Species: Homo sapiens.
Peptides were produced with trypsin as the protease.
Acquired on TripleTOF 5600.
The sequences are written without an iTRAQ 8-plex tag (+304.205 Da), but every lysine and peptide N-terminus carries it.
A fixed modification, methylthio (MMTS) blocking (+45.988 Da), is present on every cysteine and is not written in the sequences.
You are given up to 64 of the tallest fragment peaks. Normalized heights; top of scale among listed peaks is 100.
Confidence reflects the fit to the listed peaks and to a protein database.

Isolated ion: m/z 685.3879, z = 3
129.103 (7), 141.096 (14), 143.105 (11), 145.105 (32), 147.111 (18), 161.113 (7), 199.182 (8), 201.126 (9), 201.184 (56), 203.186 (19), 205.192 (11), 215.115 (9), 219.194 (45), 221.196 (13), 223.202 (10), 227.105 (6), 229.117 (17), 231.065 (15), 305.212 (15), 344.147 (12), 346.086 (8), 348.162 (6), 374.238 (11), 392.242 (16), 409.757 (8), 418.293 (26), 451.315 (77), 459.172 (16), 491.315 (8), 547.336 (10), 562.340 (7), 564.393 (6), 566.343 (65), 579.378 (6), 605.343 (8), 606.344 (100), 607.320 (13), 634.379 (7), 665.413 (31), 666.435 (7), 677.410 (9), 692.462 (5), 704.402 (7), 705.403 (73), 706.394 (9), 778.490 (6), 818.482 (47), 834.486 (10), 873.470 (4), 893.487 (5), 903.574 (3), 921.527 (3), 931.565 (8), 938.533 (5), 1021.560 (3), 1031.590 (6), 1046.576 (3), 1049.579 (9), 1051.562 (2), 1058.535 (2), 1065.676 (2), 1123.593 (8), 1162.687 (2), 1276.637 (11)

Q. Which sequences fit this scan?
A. SVDVILDDDLVDK
Assignment confidence: firm, 99%

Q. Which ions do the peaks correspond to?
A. b3 (606.34) | y1 (451.32) | b4 (705.40) | y2 (566.34) | b5 (818.48) | y3 (665.41) | int. LD (229.12) | int. LDDD (459.17) | b1 (392.24) | cleaved tag (305.21) | b9 (1276.64) | a4 (677.41) | int. DDD (346.09) | b2 (491.32) | b6 (931.57) | y7 (1123.59) | y4 (778.49) | a6 (903.57) | b7 (1046.58)